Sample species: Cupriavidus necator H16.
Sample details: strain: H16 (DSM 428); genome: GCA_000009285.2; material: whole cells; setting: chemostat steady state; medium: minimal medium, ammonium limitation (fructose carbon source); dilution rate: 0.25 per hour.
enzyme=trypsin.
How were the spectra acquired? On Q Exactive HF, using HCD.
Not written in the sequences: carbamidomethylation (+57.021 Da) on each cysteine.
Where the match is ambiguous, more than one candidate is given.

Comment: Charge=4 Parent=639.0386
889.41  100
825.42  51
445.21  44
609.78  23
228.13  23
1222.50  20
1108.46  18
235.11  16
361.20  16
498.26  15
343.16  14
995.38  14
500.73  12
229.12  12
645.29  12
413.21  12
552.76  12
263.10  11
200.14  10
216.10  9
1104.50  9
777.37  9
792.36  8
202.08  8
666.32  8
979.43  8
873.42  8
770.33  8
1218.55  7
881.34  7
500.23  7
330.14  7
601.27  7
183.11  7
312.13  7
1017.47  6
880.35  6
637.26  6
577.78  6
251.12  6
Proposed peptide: GGLDFMKDDENINSQPFM[+15.9949]HWR
Match confidence: 99%
Formula: C111H161N31O35S2; Share of listed intensity explained: 87%; Bonds covered: 13 of 20; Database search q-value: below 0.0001; Observed mass: 2552.125 Da; Residues the ladder does not order: G1-L3, F5-D9, W20-R21
Marked peaks: 889.41 y6; 825.42 y6-CH4SO; 445.21 y6^2+; 609.78 y9^2+; 228.13 b3; 1222.50 b11; 1108.46 b10; 235.11 internal DF-CO; 361.20 y2; 498.26 y3; 343.16 b4; 500.73 y7-NH3^2+; 229.12 internal LD; 645.29 y4; 413.21 y6-CH4SO^2+; 552.76 y8^2+; 263.10 internal DF; 200.14 a3; 216.10 internal SQ; 1104.50 y8; 792.36 y5; 202.08 internal NS; 666.32 y10^2+; 979.43 b9; 1218.55 y9; 330.14 internal NSQ; 601.27 y9-NH3^2+; 312.13 internal NSQ-H2O; 1017.47 y7; 577.78 y9-CH4SO^2+